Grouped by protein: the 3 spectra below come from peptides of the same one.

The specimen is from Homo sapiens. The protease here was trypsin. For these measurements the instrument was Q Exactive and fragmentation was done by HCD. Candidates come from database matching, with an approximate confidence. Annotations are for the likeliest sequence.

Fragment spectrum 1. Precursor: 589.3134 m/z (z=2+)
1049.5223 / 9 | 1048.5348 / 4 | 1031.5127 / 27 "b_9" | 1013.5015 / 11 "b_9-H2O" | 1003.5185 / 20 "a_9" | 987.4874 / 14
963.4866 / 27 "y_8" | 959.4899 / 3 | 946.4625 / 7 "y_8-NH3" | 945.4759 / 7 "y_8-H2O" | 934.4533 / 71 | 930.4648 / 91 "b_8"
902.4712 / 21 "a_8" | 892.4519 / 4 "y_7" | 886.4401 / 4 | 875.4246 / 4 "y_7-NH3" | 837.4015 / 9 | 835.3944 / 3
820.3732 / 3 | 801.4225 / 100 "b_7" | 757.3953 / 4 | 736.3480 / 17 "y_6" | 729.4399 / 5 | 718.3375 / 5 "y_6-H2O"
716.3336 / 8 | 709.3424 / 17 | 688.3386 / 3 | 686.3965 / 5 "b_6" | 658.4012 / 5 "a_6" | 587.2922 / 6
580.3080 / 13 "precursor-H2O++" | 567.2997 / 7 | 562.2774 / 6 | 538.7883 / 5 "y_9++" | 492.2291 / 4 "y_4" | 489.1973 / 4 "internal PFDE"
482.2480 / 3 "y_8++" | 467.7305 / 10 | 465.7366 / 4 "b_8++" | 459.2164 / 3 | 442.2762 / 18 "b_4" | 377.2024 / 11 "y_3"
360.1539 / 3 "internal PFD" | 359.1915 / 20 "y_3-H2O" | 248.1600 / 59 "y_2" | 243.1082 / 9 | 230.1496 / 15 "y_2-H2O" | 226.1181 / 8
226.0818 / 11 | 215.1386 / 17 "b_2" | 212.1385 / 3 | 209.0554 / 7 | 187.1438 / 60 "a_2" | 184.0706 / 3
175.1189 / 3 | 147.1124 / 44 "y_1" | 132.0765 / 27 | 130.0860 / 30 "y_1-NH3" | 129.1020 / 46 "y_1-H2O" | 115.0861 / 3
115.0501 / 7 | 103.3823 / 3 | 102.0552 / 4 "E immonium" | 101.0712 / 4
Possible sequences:
1) TLARPFDETK, 99%
Likely interfering peptide: NQPQFQQMR/2 at m/z 588.78, with y_1 175.1189, b_2 243.1082, y_4 562.2774, y_5 709.3424, y_6 837.4015, y_7 934.4533

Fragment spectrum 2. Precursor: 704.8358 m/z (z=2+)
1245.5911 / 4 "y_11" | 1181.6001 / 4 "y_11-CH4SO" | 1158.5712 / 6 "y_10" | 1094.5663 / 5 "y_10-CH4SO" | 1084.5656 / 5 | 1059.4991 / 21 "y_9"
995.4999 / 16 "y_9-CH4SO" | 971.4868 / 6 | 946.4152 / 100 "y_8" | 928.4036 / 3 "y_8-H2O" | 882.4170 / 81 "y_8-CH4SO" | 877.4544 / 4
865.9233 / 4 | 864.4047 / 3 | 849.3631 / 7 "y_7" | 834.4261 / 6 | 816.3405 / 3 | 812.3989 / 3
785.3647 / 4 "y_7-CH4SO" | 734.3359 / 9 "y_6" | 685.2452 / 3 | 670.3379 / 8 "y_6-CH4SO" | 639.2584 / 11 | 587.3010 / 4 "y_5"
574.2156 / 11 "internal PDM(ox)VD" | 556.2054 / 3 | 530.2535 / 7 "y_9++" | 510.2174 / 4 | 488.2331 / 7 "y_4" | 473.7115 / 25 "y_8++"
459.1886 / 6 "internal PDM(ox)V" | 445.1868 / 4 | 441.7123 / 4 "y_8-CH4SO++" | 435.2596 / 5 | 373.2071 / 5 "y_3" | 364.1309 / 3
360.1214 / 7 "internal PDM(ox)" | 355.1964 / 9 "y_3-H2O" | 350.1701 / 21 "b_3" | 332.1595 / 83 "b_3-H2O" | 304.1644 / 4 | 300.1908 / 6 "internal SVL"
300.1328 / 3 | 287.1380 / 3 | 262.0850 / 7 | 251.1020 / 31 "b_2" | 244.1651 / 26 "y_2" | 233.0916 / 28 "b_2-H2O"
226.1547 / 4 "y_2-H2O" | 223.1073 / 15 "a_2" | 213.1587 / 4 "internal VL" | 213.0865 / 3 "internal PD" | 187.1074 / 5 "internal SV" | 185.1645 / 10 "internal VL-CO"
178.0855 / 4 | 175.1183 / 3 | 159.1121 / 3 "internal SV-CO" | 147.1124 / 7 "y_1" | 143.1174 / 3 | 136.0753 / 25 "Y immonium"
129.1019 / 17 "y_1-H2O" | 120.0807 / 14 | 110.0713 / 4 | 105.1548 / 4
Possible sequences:
1) YSVLPDM(ox)VDEPK, 99%

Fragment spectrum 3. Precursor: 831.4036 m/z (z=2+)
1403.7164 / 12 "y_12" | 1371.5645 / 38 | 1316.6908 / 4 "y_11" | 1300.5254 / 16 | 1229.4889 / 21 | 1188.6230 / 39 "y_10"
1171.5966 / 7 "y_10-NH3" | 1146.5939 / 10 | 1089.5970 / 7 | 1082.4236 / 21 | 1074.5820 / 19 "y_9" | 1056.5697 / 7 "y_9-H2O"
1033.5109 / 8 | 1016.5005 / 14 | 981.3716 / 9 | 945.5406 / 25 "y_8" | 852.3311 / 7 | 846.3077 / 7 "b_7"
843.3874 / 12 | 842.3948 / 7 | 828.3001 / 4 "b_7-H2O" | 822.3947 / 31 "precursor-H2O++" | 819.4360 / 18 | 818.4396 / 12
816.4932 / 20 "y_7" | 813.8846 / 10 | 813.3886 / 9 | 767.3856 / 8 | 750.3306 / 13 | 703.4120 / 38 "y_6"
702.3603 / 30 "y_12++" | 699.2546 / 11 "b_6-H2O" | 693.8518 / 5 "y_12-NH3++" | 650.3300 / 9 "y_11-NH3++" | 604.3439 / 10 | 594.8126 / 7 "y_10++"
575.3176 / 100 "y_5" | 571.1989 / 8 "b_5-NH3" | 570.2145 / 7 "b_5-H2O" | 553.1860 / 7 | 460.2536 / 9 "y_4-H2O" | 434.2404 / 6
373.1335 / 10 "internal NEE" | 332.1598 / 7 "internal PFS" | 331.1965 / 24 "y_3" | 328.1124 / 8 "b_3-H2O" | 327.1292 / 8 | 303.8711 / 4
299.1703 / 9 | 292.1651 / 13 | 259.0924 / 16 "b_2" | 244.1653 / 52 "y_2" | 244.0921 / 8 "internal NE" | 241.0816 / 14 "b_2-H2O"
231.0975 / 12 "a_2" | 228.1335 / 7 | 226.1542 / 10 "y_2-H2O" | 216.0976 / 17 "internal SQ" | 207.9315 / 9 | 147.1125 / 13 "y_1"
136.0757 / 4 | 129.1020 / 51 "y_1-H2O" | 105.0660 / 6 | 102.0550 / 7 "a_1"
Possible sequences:
1) EESQNEEIKPFSPK, 99%

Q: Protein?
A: Cardiomyopathy-associated protein 5 (CMYA5, Q8N3K9).